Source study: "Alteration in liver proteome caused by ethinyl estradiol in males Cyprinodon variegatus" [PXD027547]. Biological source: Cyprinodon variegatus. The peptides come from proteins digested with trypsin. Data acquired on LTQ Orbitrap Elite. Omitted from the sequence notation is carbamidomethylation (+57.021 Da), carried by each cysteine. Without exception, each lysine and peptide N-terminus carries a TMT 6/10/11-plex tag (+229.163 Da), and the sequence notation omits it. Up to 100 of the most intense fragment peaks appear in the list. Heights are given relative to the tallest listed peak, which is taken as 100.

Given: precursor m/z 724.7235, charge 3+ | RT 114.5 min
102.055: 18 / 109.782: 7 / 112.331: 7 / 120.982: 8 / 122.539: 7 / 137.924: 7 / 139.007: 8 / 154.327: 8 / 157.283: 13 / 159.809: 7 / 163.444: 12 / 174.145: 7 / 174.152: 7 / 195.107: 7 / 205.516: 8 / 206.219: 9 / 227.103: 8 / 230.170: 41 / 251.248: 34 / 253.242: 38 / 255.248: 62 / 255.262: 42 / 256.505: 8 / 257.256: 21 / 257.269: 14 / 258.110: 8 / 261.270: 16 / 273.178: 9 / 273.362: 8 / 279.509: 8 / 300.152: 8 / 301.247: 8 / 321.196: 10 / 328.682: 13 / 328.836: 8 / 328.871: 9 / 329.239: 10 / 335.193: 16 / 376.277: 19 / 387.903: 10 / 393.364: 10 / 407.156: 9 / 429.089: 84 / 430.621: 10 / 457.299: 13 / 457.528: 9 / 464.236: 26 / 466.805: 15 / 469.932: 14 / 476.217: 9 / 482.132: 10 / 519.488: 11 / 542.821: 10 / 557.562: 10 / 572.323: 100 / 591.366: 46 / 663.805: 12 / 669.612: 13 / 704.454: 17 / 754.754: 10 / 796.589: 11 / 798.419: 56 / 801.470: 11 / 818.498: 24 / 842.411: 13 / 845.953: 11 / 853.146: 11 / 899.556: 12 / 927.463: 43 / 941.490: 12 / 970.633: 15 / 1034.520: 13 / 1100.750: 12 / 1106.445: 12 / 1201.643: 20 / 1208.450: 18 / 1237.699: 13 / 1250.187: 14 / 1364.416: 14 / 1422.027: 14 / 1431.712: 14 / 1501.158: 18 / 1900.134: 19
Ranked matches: {"VQDPEEAADAVNLSQK": 0.99}
Molecular formula: C87[13C]8H156N22[15N]2O33 | Explained intensity: 30% | Backbone bonds with an ion: 9 of 15 | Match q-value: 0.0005
Interpreted peaks: y1 376.277, y3 591.366, y4 704.454, y5 818.498, b1 329.239, b2 457.299, b3 572.323, b5 798.419, b6 927.463, y5-NH3 801.470, y6-H2O 899.556, a1 301.247, int(AAD) 258.110, E immonium 102.055, tag ion 230.170